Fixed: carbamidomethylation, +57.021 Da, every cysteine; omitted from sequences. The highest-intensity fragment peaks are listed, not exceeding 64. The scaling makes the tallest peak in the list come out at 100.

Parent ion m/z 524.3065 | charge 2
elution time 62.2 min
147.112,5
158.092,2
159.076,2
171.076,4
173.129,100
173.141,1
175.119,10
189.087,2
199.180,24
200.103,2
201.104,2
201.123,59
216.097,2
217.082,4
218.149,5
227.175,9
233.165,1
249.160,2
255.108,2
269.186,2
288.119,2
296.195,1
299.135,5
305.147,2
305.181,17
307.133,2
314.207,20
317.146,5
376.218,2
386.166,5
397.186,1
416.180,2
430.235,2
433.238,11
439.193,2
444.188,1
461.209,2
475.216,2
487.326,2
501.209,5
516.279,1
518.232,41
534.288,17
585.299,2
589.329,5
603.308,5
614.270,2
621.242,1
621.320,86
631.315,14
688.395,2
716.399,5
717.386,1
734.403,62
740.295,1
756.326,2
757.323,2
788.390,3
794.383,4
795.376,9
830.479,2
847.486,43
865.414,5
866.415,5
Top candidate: SIIISTGASAK
Estimated probability: 99%
Chemical formula: C45H82N12O16 | Precursor error: +1.2 ppm | Bond coverage: 9 of 10 | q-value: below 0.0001 | Order not shown by the fragments: S1-I2
Interpreted peaks:
147.112,5 "y1"
158.092,2 "?"
159.076,2 "internal TG"
171.076,4 "internal ST-H2O"
173.129,100 "a2"
173.141,1 "?"
175.119,10 "?"
189.087,2 "internal ST"
199.180,24 "internal II-CO"
200.103,2 "?"
201.104,2 "?"
201.123,59 "b2"
216.097,2 "internal GAS"
217.082,4 "?"
218.149,5 "y2"
227.175,9 "internal II"
233.165,1 "?"
249.160,2 "?"
255.108,2 "?"
269.186,2 "?"
288.119,2 "?"
296.195,1 "b3-H2O"
299.135,5 "?"
305.147,2 "?"
305.181,17 "y3"
307.133,2 "?"
314.207,20 "b3"
317.146,5 "internal STGA"
376.218,2 "y4"
386.166,5 "?"
397.186,1 "?"
416.180,2 "?"
430.235,2 "?"
433.238,11 "y5"
439.193,2 "?"
444.188,1 "?"
461.209,2 "?"
475.216,2 "?"
487.326,2 "?"
501.209,5 "?"
516.279,1 "y6-H2O"
518.232,41 "?"
534.288,17 "y6"
585.299,2 "?"
589.329,5 "?"
603.308,5 "y7-H2O"
614.270,2 "?"
621.242,1 "?"
621.320,86 "y7"
631.315,14 "?"
688.395,2 "?"
716.399,5 "y8-H2O"
717.386,1 "?"
734.403,62 "y8"
740.295,1 "?"
756.326,2 "?"
757.323,2 "?"
788.390,3 "?"
794.383,4 "?"
795.376,9 "?"
830.479,2 "?"
847.486,43 "y9"
865.414,5 "?"
866.415,5 "?"
Looks chimeric with: TDAQNTAAYIGNGDR, charge 3, m/z 522.91; its peaks: y1 175.119, b2 217.082, b3 288.119, b4 416.180, y4 461.209, y5 518.232, y6 631.315, y7 794.383, y8 865.414

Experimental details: Sample details: organism: Bdellovibrio bacteriovorus; material: cells; extract: whole cell extract; method: Q Exactive, HCD, 120 min gradient. Protein digestion was performed with trypsin. Ions fragmented via HCD.